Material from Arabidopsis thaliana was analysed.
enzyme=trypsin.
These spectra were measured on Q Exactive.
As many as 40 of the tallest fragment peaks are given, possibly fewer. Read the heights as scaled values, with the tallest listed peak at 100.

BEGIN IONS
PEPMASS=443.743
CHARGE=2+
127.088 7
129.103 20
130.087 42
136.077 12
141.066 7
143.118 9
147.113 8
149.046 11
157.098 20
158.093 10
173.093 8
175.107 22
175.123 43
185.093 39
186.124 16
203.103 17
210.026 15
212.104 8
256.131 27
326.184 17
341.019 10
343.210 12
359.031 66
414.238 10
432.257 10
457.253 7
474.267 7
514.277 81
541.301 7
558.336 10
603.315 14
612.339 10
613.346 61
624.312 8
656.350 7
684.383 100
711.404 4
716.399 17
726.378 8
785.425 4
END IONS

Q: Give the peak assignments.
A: VG-CO internal = 129.103 | VG internal = 157.098 | y1-NH3+ = 158.093 | TA internal = 173.093 | a2+ = 175.107 | b2-H2O+ = 185.093 | b2+ = 203.103 | NP internal = 212.104 | b3-H2O+ = 256.131 | y3-NH3+ = 326.184 | y3+ = 343.210 | y4+ = 457.253 | y5+ = 514.277 | y6+ = 613.346 | y7+ = 684.383 | y8+ = 785.425

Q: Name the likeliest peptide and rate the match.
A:
  TTAVGNPAR	almost certain